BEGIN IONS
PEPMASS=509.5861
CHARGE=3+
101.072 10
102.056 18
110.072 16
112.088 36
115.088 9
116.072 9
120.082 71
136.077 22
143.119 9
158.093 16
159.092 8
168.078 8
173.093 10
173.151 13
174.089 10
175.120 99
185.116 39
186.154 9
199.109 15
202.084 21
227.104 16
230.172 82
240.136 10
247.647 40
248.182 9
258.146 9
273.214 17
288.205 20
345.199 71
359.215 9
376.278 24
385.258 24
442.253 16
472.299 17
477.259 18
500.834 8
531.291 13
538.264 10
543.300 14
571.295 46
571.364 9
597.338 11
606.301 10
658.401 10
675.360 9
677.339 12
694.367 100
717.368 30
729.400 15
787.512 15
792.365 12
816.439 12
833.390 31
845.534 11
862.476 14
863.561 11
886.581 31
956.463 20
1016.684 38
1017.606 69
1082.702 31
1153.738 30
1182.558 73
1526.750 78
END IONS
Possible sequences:
- (tmt)-DPEFDAEYRR (confidence 99%)
Calculated mass: 1525.7364 Da
Explained intensity: 57%
Bond coverage: 6 of 9
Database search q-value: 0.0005
Species: Cupriavidus necator
Residues whose order the peaks leave open: F4-D5, A6-E7, Y8-R9
Assignments:
102.056 → immonium E
112.088 → immonium R-NH3
120.082 → immonium F
136.077 → immonium Y
158.093 → y(1)-NH3
175.120 → y(1)
199.109 → internal-PE-CO
227.104 → internal-PE
230.172 → whole tag
247.647 → y(3) 2+
345.199 → b(1)
442.253 → b(2)
477.259 → y(3)-NH3
543.300 → a(3)
571.295 → b(3)
606.301 → y(4)-NH3
677.339 → y(5)-NH3
694.367 → y(5)
792.365 → y(6)-NH3
833.390 → b(5)
956.463 → y(7)
1182.558 → y(9)
1526.750 → precursor

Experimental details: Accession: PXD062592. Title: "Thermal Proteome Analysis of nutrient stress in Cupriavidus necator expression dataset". Sample source (organism): Cupriavidus necator H16. Conditions of this sample: strain: H16; material: cells. Digest: trypsin. Instrument of acquisition: Q Exactive. The software merged each recognised isotope cluster into one peak at charge 1.